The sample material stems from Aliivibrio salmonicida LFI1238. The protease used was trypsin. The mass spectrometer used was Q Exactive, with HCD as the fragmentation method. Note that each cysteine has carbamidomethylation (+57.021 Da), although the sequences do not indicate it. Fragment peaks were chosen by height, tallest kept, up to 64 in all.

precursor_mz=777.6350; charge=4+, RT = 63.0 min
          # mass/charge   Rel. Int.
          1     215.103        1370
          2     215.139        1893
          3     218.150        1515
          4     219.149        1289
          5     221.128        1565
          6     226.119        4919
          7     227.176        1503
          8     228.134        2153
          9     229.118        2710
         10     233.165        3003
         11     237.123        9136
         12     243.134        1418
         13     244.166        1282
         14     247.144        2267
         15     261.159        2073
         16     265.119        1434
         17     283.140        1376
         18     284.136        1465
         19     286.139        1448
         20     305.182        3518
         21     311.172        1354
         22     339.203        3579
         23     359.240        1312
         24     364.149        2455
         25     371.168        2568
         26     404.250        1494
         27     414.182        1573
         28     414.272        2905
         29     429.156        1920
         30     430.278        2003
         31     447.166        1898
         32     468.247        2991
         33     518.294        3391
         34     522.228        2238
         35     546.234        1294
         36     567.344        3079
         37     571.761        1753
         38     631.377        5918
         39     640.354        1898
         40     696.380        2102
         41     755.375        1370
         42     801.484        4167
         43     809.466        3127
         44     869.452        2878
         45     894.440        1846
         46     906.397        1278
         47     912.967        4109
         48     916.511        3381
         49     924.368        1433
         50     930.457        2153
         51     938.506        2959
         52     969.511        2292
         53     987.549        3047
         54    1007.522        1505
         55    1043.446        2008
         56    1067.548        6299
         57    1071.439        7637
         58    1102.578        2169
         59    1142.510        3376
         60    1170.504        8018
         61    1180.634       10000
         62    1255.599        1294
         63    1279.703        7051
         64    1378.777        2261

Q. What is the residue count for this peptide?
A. 29 residues in total.

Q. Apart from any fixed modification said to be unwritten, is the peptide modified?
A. None.

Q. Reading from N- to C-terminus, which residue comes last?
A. Arginine [R].

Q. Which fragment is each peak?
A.
359.240 → y3
430.278 → y4
696.380 → y6
809.466 → y7
938.506 → y8
1067.548 → y9
1180.634 → y10
1279.703 → y11
640.354 → y11 2+
1378.777 → y12
869.452 → y17 2+
912.967 → y18 2+
969.511 → y19 2+
265.119 → b2
924.368 → b8
1071.439 → b9
1170.504 → b10
906.397 → b18-NH3 2+
237.123 → a2
1043.446 → a9
1142.510 → a10
215.139 → int. IE-CO
219.149 → int. FV-CO
243.134 → int. IE
247.144 → int. FV

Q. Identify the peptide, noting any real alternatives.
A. TYDTDRDGFVISGGGGMVVIEELEHALAR (99%)

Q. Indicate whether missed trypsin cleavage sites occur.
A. The missed-cleavage count is 1, with no cut after R6.